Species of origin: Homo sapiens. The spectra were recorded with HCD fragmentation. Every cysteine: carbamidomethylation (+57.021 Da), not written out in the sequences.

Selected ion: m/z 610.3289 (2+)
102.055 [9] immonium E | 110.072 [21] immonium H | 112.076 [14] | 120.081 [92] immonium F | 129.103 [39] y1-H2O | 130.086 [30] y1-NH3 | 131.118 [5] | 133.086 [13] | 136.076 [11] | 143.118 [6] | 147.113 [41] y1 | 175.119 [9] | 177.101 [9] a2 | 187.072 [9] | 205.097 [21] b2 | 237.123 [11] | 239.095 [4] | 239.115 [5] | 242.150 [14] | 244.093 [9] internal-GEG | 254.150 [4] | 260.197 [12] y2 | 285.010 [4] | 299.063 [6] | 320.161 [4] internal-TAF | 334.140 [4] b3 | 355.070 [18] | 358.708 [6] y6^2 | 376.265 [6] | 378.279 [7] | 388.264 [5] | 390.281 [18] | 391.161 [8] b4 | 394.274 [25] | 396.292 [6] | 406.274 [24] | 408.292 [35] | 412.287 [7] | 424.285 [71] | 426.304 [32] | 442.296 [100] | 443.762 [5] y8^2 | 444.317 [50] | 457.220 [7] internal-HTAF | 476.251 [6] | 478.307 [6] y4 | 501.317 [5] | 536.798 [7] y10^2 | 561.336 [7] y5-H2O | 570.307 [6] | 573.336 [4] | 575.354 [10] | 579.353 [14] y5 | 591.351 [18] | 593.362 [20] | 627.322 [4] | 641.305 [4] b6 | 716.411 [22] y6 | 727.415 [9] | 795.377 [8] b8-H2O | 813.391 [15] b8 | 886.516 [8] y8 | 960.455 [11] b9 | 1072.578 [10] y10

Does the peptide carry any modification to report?
No modifications to list.

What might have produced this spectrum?
FGEGIHTAFLK
Certainty: very strong
Also possible: n/a

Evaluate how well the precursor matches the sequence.
Error in ppm: +2.9 (calculated m/z 610.3271).